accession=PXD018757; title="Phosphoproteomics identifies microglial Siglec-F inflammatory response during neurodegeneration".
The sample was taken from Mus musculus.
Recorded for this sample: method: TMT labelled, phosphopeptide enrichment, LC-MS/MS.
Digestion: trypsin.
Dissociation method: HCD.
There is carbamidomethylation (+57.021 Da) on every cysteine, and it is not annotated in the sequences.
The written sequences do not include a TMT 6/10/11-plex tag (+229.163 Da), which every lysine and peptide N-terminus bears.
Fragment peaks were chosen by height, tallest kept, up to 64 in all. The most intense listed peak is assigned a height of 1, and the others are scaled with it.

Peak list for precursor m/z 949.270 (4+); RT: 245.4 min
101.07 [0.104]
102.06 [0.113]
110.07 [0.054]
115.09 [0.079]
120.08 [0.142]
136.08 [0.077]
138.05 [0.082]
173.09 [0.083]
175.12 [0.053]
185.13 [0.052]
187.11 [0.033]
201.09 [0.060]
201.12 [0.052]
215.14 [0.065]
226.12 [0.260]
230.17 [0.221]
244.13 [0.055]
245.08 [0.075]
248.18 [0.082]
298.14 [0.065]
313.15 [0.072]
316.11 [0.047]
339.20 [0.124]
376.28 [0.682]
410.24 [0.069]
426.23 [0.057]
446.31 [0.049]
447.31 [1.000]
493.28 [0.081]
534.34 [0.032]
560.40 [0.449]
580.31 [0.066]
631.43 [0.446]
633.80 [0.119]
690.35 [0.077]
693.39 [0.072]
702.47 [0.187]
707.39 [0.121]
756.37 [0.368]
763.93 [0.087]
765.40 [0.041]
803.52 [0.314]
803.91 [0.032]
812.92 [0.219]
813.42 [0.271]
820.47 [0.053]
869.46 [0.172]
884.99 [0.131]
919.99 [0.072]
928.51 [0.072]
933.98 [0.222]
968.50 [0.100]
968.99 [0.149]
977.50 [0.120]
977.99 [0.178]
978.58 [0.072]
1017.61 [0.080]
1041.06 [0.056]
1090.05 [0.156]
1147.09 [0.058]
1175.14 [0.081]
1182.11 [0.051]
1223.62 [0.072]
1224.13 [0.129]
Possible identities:
* RLSNVSSSGS[Phospho]INLLESPQLATLAEDVTAALAK [30%]
* RLSNVSSS[Phospho]GSINLLESPQLATLAEDVTAALAK [20%]
* RLSNVSS[Phospho]SGSINLLESPQLATLAEDVTAALAK [20%]
* RLSNVS[Phospho]SSGSINLLESPQLATLAEDVTAALAK [15%]
Localization is not certain.
Protein: Microtubule-associated protein 2 (Map2, P20357) | Precursor neutral mass: 3793.051 Da
Peak assignments under the best match: [(101.07, "imm(Q)"), (102.06, "imm(E)"), (173.09, "internal AT"), (185.13, "internal LA"), (187.11, "internal VS"), (201.09, "internal AE"), (201.12, "internal LS"), (215.14, "internal TL"), (226.12, "internal PQ"), (230.17, "whole tag"), (244.13, "internal TAA"), (245.08, "internal ED"), (313.15, "internal SPQ"), (316.11, "internal AED"), (339.20, "internal PQL"), (376.28, "y1"), (410.24, "internal PQLA"), (426.23, "internal SPQL"), (447.31, "y2"), (560.40, "y3"), (631.43, "y4"), (633.80, "b10-H2O++"), (690.35, "b11-H2O++"), (702.47, "y5"), (707.39, "b12-H3PO4++"), (756.37, "b12++"), (763.93, "b13-H3PO4++"), (803.52, "y6"), (803.91, "b13-H2O++"), (812.92, "b13++"), (813.42, "b13++ isotope"), (820.47, "b14-H3PO4++"), (869.46, "b14++"), (884.99, "b15-H3PO4++"), (928.51, "b16-H3PO4++"), (933.98, "b15++"), (968.50, "b16-H2O++"), (968.99, "b16-NH3++"), (977.50, "b16++"), (977.99, "b16++ isotope"), (1017.61, "y8"), (1041.06, "b18-H3PO4++"), (1090.05, "b18++"), (1182.11, "b20++")]